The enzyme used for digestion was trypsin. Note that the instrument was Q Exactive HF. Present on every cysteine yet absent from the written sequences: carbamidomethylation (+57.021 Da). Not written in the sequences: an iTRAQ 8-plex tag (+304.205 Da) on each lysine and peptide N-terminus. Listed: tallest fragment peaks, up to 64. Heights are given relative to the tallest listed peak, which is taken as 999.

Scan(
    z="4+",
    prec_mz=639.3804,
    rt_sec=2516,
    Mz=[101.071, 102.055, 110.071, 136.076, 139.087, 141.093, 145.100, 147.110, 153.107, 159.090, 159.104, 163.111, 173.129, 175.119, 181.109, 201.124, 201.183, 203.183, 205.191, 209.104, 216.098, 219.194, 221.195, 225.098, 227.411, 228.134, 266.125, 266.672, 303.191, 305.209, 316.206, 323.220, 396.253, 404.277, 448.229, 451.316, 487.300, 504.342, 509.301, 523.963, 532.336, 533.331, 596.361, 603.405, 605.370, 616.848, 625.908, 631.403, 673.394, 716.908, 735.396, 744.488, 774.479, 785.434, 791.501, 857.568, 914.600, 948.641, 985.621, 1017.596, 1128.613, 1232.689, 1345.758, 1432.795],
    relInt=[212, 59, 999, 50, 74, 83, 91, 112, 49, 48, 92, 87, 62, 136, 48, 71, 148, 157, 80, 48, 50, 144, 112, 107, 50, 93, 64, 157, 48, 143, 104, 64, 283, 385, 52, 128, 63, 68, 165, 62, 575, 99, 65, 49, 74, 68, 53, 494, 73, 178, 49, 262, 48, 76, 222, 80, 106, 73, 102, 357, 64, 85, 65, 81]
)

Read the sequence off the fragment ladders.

Precursor at m/z 639.3804 and 4+, hence neutral mass 2553.492 Da.

y-ion ladder, read starting at the C-terminus, from H2O plus a proton (19.018):
y1 175.119: +156.101 = R
y? 791.501: +616.382 = a gap that this step does not resolve
y? 1017.596: +226.095 = a gap that could be E + P
y? 1232.689: +215.093 = a gap that could be N + T, or Q + S
y? 1345.758: +113.069 = L/I
y? 1432.795: +87.037 = S
Whole peptide (MH+) minus the last y ion: 1121.70 = a gap that this step does not resolve

b series, N-terminal end first, starting from the mass of a proton (1.007):
b1 404.277: +403.270 = V with the terminal +304.21
b2 532.336: +128.059 = Q
b3 631.403: +99.067 = V
b4 744.488: +113.085 = L/I
b5 857.568: +113.080 = L/I
b6 914.600: +57.032 = G
b7 985.621: +71.021 = A

b 985.621 plus y 1432.795 differs from the neutral mass plus two protons by 137.09 = H

So far the sequence reads VQVLLGAHSL{215.093}{226.095}{616.382}R, with masses in place of the unread parts. Mass does not tell L from I, so L stands for either.

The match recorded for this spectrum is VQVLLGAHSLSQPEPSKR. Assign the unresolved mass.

Gap 215.093 -> SQ (215.091)
Gap 226.095 -> PE (226.095)
Gap 616.382 -> PSK[iTRAQ8plex] (616.385)
The whole peptide comes to 2553.485 Da, against 2553.492 measured.

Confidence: 0.99
Fragment annotation: 101.071 imm(Q), 102.055 imm(E), 110.071 imm(H), 173.129 int SL-CO, 175.119 y1, 181.109 int AH-CO, 201.124 int SL, 209.104 int AH, 216.098 int SQ, 225.098 int HS, 228.134 int QV, 266.125 int GAH, 305.209 whole tag, 396.253 y4 2+, 404.277 b1, 504.342 a2, 509.301 y6 2+, 523.963 y11 3+, 532.336 b2, 596.361 b9-H2O 2+, 603.405 a3, 605.370 b9 2+, 616.848 y8 2+, 631.403 b3, 673.394 y9 2+, 716.908 y10 2+, 744.488 b4, 774.479 y4-NH3, 785.434 y11 2+, 791.501 y4, 857.568 b5, 914.600 b6, 985.621 b7, 1017.596 y6, 1128.613 y7-NH3, 1232.689 y8, 1345.758 y9, 1432.795 y10